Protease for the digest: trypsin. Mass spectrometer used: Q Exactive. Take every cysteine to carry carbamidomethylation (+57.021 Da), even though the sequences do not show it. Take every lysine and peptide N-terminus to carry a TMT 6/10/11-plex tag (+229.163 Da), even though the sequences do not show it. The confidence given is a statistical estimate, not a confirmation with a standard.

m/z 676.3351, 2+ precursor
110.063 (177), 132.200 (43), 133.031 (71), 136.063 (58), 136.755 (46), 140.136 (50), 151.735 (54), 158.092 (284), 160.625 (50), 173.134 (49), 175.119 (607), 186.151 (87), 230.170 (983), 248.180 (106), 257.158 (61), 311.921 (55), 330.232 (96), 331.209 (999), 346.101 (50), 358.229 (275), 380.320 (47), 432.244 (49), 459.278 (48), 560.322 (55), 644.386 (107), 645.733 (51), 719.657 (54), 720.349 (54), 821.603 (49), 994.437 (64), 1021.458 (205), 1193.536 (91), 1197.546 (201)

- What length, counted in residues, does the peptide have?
  Peptide length = 9 residues.

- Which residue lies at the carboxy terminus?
  The residue is arginine (R).

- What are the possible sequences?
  {"QTTCWDGVR": "confident, 99%"}

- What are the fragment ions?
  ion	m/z
y1-NH3	158.092
y1	175.119
cleaved tag	230.170
y2-NH3	257.158
a1	330.232
y3	331.209
b1	358.229
b2	459.278
b3	560.322
b4	720.349
y8	994.437
b6	1021.458

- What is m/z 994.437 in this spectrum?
  For m/z 994.437, the assignment is y8: the last 8 residues (TTCWDGVR), charge 1+.